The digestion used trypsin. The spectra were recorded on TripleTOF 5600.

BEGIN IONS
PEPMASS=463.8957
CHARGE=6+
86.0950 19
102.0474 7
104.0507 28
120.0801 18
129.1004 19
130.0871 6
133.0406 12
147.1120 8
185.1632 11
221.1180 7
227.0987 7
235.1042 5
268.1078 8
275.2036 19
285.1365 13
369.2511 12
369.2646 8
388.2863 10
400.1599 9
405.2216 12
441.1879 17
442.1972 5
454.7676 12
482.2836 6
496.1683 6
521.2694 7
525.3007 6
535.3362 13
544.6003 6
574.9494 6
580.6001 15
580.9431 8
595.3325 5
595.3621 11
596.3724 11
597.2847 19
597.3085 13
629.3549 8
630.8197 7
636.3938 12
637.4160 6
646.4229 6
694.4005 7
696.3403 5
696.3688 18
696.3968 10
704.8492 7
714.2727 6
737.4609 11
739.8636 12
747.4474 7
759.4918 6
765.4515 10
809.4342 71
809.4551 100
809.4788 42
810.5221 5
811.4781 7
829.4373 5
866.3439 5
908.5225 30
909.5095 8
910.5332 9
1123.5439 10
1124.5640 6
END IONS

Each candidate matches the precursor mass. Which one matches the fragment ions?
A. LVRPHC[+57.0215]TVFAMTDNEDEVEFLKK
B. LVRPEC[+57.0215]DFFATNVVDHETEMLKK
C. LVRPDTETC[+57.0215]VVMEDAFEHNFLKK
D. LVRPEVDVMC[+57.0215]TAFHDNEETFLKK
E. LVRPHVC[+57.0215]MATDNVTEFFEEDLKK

D, namely LVRPEVDVMC[+57.0215]TAFHDNEETFLKK.

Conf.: 99%
Ions assigned: 809.4551 is b7, 908.5225 is b8, 104.0507 is immonium M, 86.0950 is immonium L/I, 129.1004 is y1-H2O, 275.2036 is y2, 120.0801 is immonium F, 580.6001 is y14+++, 285.1365 is internal FH, 739.8636 is y12++, 454.7676 is b8++, 405.2216 is b7++, 595.3621 is b5, 185.1632 is a2, 388.2863 is y3, 765.4515 is y6, 1123.5439 is y9, 400.1599 is internal FHD, 369.2646 is b3, 147.1120 is y1, 630.8197 is y10++, 747.4474 is y6-H2O, 130.0871 is y1-NH3